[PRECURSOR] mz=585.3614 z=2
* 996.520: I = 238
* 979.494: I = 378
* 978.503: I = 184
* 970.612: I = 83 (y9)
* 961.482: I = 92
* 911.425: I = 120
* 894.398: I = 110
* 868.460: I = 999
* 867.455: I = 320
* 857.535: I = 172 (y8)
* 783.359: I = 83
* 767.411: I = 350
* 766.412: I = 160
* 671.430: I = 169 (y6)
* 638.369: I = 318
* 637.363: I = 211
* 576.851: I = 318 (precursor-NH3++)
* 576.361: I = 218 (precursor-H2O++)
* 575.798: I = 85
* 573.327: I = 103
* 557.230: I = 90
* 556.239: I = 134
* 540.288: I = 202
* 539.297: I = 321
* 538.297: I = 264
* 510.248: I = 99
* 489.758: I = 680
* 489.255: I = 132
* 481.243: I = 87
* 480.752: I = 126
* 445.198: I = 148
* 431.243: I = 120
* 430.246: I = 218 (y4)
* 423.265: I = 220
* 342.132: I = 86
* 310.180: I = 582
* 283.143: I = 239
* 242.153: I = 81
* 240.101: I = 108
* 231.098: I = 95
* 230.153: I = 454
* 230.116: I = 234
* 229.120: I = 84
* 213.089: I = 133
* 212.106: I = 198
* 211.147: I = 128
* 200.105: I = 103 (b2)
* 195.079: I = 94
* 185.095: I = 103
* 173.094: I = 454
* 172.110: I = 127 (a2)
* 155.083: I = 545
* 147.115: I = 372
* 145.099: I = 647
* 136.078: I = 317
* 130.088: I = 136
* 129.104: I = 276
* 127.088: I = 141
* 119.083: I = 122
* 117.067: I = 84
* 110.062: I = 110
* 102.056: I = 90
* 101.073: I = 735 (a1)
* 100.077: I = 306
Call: QALSVLKPTGR
Match confidence: highly likely
Order not fixed by the main ion series: Q1-A2, S4-V5, L6-K7, P8-R11
Probably mixed in: ATQTEVDIYK, 2+, precursor 584.31. Ions: 147.115 y1, 173.094 b2, 310.180 y2, 423.265 y3, 538.297 y4, 637.363 y5, 766.412 y6, 867.455 y7

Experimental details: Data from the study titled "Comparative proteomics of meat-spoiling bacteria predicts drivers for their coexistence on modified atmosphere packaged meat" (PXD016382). Experimental condition: material: bacterial cells; medium: meat simulation medium; time: exponential growth phase. The protease here was trypsin. Fragment spectra were generated by HCD and measured on Q Exactive HF-X.